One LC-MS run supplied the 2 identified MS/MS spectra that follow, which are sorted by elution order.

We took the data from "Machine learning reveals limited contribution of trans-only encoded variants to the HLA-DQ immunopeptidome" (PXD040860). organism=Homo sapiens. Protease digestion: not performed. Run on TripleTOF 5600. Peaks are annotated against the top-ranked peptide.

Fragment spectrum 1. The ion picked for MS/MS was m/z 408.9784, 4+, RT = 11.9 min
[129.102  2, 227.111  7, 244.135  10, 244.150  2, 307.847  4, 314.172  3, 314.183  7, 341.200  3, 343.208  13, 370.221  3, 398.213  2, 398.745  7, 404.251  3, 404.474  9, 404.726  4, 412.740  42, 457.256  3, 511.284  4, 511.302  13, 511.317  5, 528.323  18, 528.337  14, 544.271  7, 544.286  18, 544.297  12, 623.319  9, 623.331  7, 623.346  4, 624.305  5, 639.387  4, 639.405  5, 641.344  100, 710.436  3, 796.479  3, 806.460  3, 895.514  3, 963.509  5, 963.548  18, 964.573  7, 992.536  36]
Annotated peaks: {"457.256": "y4", "544.286": "y5", "641.344": "y6", "343.208": "b3", "511.302": "b5", "639.387": "b6", "412.740": "b9 2+", "307.847": "b10 3+", "623.331": "y6-H2O", "624.305": "y6-NH3", "227.111": "b2-NH3", "806.460": "b9-H2O", "404.474": "prec-H2O 4+", "404.726": "prec-NH3 4+", "314.183": "internal-AKGG", "398.213": "internal-PSRG"}
Plausible peptides:
- SRVPAKGGAPAPSRGPQ - very likely
Protein's organism: Homo sapiens

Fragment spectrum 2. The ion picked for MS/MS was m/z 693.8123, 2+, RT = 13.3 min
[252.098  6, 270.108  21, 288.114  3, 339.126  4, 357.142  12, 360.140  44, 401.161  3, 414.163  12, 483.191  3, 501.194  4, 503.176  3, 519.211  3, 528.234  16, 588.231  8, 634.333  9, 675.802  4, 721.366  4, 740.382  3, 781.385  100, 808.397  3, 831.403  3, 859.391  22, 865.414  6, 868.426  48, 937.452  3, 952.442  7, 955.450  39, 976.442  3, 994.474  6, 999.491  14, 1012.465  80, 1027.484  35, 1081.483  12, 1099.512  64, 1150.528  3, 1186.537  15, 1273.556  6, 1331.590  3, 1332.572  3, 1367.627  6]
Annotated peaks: {"360.140": "y3", "528.234": "y5", "781.385": "y7", "868.426": "y8", "955.450": "y9", "1012.465": "y10", "1099.512": "y11", "1186.537": "y12", "1273.556": "y13", "288.114": "b3", "519.211": "b6", "859.391": "b9", "1027.484": "b11", "937.452": "y9-H2O", "994.474": "y10-H2O", "1081.483": "y11-H2O", "270.108": "b3-H2O", "357.142": "b4-H2O", "414.163": "b5-H2O", "501.194": "b6-H2O", "588.231": "b7-H2O", "831.403": "a9", "999.491": "a11", "634.333": "internal-PRPAPD"}
Plausible peptides:
- [Acetyl]-ASSSGSSPRPAPDE - near certain
Protein's organism: Homo sapiens